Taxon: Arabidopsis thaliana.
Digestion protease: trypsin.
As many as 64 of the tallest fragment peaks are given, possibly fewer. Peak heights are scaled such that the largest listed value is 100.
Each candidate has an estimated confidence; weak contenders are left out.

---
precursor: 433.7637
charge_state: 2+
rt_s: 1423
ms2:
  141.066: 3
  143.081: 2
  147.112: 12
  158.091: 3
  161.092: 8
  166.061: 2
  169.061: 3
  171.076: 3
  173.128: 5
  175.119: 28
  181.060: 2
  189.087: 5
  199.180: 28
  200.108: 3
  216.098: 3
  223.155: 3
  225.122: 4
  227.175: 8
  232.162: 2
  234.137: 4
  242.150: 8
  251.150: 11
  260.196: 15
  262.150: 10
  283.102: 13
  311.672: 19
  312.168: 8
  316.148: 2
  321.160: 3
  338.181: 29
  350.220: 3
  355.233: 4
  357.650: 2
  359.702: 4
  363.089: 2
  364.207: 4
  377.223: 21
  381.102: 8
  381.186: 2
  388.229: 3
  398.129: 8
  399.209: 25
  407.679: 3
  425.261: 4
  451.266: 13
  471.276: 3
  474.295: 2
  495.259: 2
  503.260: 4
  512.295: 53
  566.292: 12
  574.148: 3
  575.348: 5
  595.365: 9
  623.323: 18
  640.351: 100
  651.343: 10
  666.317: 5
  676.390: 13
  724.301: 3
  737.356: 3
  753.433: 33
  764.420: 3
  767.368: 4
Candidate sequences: {"ILQIHSR": "99%"}
Modifications: none | Calculated mass: 865.5134 Da | Mass error: -0.6 ppm | Matched intensity: 64% | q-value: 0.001 | Residues whose order the peaks leave open: none
Fragment annotation:
158.091  y(1)-NH3
175.119  y(1)
199.180  a(2)
223.155  internal-IH-CO
227.175  b(2)
242.150  internal-LQ
251.150  internal-IH
262.150  y(2)
311.672  y(5)-H2O++
312.168  y(5)-NH3++
338.181  internal-IHS
355.233  b(3)
377.223  y(6)++
399.209  y(3)
495.259  y(4)-NH3
512.295  y(4)
623.323  y(5)-NH3
640.351  y(5)
753.433  y(6)